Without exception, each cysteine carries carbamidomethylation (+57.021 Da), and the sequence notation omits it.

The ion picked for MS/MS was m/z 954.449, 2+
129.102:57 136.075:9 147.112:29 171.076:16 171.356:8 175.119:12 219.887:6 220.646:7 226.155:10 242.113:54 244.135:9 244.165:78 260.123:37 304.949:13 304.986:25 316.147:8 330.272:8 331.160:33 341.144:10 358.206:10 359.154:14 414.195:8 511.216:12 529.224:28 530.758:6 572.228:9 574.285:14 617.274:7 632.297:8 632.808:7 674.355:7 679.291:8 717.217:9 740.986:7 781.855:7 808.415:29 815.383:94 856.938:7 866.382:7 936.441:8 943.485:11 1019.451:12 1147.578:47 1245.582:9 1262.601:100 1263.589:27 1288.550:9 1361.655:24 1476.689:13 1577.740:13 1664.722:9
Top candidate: STAATDVN[Deamidated]GFKPSGSENPK
Probability: 99%
Chemical formula: C80H126N22O32 | Monoisotopic mass: 1906.8909 Da | Matched intensity: 73% | Cleavages seen: 12 of 18 | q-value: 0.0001 | Protein match: OTU domain-containing protein 4 (Otud4, B2RRE7) | Position in protein: 213-231 | Observed mass: 1906.883 Da | Stretches of unproven order: S1-A3, G9-F10, P12-G14, S15-E16
Labelled peaks:
129.102,y(1)-H2O
147.112,y(1)
171.076,b(2)-H2O
226.155,y(2)-H2O
242.113,b(3)-H2O
244.165,y(2)
260.123,b(3)
316.147,int. TDV
331.160,b(4)
341.144,int. ENP
358.206,y(3)
359.154,int. AATD
414.195,b(5)-H2O
529.224,b(6)-H2O
572.228,int. PSGSEN
574.285,y(5)
815.383,y(8)
943.485,y(9)
1147.578,y(11)
1245.582,y(12)-NH3
1262.601,y(12)
1361.655,y(13)
1476.689,y(14)
1577.740,y(15)
1664.722,b(17)

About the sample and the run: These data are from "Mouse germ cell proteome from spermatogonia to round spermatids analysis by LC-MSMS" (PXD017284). Source organism: Mus musculus. Proteomic profiling of mouse male germ cells isolated at nine sub-stages of spermatogenesis, from spermatogonia through meiosis to round spermatids. Each sample's peptides were split into five high-pH fractions and each fraction was analysed three times. Recorded for this sample: material: male germ cells; time: round spermatids; fraction: fraction 1. Digest: trypsin. Fragmentation by HCD; spectra measured on Q Exactive HF.